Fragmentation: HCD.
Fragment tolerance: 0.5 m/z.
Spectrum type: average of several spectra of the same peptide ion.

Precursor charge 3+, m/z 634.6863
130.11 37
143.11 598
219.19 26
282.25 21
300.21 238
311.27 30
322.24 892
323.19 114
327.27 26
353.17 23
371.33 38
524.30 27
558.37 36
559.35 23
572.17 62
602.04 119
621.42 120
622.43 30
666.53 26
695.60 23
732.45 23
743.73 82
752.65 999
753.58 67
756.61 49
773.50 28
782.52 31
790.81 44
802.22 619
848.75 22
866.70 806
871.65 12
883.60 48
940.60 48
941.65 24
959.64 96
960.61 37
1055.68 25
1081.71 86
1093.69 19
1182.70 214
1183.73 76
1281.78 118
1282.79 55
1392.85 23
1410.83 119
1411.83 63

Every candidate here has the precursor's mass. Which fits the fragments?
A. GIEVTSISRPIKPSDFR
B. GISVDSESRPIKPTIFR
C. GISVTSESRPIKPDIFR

Pick A, GIEVTSISRPIKPSDFR. For the b and y ions, the match counts are 14 for A, 5 for B and 4 for C.

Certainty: near certain
Peaks accounted for: 143.11 [a2] | 219.19 [y3 2+] | 282.25 [b3-H2O] | 300.21 [b3] | 311.27 [y5 2+] | 322.24 [y2] | 371.33 [a4] | 524.30 [y4] | 558.37 [y9 2+] | 602.04 [y10 2+] | 621.42 [y5] | 622.43 [y5 isotope] | 732.45 [y6-NH3] | 743.73 [y13-H2O 2+] | 752.65 [y13 2+] | 802.22 [y14 2+] | 866.70 [y15 2+] | 959.64 [y8] | 960.61 [y8 isotope] | 1281.78 [b12] | 1282.79 [b12 isotope]